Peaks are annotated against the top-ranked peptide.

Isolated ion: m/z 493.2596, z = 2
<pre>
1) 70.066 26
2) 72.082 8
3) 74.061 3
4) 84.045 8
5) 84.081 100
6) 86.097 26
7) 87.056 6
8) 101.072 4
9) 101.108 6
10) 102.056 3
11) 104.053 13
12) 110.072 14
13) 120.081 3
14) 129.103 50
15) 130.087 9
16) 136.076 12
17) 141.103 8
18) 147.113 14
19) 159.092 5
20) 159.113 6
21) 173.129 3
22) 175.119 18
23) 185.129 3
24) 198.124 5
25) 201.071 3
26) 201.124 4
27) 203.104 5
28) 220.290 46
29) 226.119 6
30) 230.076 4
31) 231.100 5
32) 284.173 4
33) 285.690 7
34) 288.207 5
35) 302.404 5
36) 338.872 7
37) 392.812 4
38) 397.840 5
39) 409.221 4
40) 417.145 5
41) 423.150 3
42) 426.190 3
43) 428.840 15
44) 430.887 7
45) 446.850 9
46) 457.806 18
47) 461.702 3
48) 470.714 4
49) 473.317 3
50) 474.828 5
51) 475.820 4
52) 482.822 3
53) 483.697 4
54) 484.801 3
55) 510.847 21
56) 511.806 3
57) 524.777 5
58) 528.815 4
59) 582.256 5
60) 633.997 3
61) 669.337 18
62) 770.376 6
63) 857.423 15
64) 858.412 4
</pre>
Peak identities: immonium P (70.066), immonium T (74.061), immonium K-NH3 (84.081), a1 (101.108), immonium F (120.081), immonium Y (136.076), y1 (175.119), b2-H2O (198.124), y3 (409.221), y5 (669.337), y7 (857.423)
Interpretation: KSTPYSFR
ID confidence: firm, 98%
Mods: none
Formula: C45H68N12O13
Calculated monoisotopic mass: 984.5029 Da
Error: +1.8 ppm
Explained intensity: 33%
Bond coverage: 4 of 7
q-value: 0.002
From protein: Eukaryotic translation initiation factor 3 subunit A (RPG1, P38249)
Location: 867-874
Organism: Saccharomyces cerevisiae
Neutral mass: 984.505 Da

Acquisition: The sample originates from Saccharomyces cerevisiae. Experimental condition: strain: BY4741; material: anti-HA immunoprecipitate of cell lysate; genotype: wild type; treatment: anti-HA immunoprecipitation; medium: YPD; extract: in-gel tryptic digest. Proteins were cut into peptides with trypsin. Instrument: Q Exactive HF (fragmentation by HCD).